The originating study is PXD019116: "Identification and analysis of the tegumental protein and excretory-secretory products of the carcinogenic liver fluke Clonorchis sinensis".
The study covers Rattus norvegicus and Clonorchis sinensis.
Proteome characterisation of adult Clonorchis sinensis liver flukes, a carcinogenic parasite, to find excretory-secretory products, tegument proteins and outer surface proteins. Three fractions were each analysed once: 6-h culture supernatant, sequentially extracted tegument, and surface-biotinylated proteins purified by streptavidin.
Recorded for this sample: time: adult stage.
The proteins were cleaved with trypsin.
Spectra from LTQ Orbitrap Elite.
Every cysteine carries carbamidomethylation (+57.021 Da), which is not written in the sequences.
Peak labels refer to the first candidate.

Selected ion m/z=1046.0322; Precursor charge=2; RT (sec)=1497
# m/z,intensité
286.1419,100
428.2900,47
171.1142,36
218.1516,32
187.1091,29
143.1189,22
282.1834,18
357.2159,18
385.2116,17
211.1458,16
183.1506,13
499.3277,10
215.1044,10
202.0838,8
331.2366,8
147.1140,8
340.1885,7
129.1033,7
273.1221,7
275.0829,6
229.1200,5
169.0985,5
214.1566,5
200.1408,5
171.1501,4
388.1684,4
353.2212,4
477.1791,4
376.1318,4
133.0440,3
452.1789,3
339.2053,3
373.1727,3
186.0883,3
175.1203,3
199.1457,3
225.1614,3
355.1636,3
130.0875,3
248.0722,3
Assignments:
y1	147.1140
y2	218.1516
y3	331.2366
y4	428.2900
y5	499.3277
b2	171.1142
b3	286.1419
b4	385.2116
y1-18	129.1033
y1-17	130.0875
y2-18	200.1408
a2	143.1189
a4	357.2159
internal AP	169.0985
internal VV-28	171.1501
internal PL-28	183.1506
internal NA	186.0883
internal VS	187.1091
internal VV	199.1457
internal SN	202.0838
internal PL	211.1458
internal DV	215.1044
internal LD	229.1200
internal SC	248.0722
internal SNA	273.1221
internal NC	275.0829
internal LAP	282.1834
internal APLA	353.2212
internal TNC	376.1318
internal NCL	388.1684
internal CTTN	477.1791
Imm-C(cam)	133.0440
Sequences that fit:
  GLDVVSNASCTTNCLAPLAK | 0.90
Elemental formula: C86H147N25O31S2
Error: +17.3 ppm
Matched intensity: 94%
Bond coverage: 8 of 19
Species: Clonorchis sinensis
Neutral mass: 2090.050 Da